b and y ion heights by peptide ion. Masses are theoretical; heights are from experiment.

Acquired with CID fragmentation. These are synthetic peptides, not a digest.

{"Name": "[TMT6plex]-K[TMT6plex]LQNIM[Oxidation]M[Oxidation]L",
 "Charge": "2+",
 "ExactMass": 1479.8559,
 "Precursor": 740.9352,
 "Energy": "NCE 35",
 "mz": [279.137, 426.173, 471.810, 528.352, 539.257, 587.428, 601.870, 653.300, 675.388, 700.512, 781.358, 828.571, 894.442, 942.614, 1055.698, 1202.733],
 "intensity": [417, 2084, 1666, 4167, 417, 2500, 10000, 833, 9585, 6250, 417, 2084, 833, 2084, 4583, 833],
 "assignment": ["y2", "y3", "b4(2+)", "b5(2+)", "y4", "b1", "b6(2+)", "y5", "b7(2+)", "b2", "y6", "b3", "y7", "b4", "b5", "b6"]}

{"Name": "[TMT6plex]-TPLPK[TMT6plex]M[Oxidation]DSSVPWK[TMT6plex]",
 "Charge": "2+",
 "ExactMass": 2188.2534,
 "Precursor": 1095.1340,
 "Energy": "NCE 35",
 "mz": [331.218, 376.276, 541.355, 659.408, 758.476, 824.960, 907.500, 930.029, 932.540, 1047.567, 1194.603, 1257.728, 1431.792, 1530.860, 1648.913, 1813.992, 1859.050],
 "intensity": [500, 3000, 1500, 10000, 1500, 1500, 500, 5000, 8999, 1000, 1000, 5000, 1000, 5498, 2000, 1000, 1000],
 "assignment": ["b1", "y1", "b3", "y3", "y4", "y10(2+)", "b12(2+)", "y12(2+)", "y6", "y7", "y8", "b7", "b9", "b10", "y10", "b12", "y12"]}

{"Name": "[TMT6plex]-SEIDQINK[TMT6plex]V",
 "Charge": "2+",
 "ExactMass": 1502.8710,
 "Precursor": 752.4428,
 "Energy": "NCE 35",
 "mz": [317.202, 446.245, 475.344, 559.329, 589.387, 674.356, 693.903, 702.471, 802.414, 830.530, 915.498, 945.557, 1029.541, 1058.641, 1187.683],
 "intensity": [600, 2100, 800, 1300, 2400, 10000, 5898, 3101, 1600, 6899, 1200, 1801, 600, 1400, 600],
 "assignment": ["b1", "b2", "y2", "b3", "y3", "b4", "b8(2+)", "y4", "b5", "y5", "b6", "y6", "b7", "y7", "y8"]}

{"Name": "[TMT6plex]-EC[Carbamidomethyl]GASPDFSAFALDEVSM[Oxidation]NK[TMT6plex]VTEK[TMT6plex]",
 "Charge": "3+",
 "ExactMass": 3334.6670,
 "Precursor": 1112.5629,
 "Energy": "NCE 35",
 "mz": [376.276, 576.265, 606.366, 647.302, 705.434, 734.334, 819.960, 946.414, 1062.692, 1093.482, 1180.514, 1195.638, 1251.551, 1301.677, 1316.127, 1345.193, 1365.661, 1410.803, 1416.185, 1469.657, 1480.707, 1582.741, 1697.768],
 "intensity": [1999, 1999, 3998, 3998, 3998, 7996, 5997, 10000, 5997, 3998, 1999, 5997, 1999, 5997, 5997, 3998, 3998, 3998, 1999, 1999, 7996, 1999, 7996],
 "assignment": ["y1", "b3", "y3", "b4", "y4", "b5", "y10(2+)", "b7", "y5", "b8", "b9", "y17(2+)", "b10", "y19(2+)", "b20(2+)", "y20(2+)", "b21(2+)", "y8", "b22(2+)", "b12", "b23(2+)", "b13", "b14"]}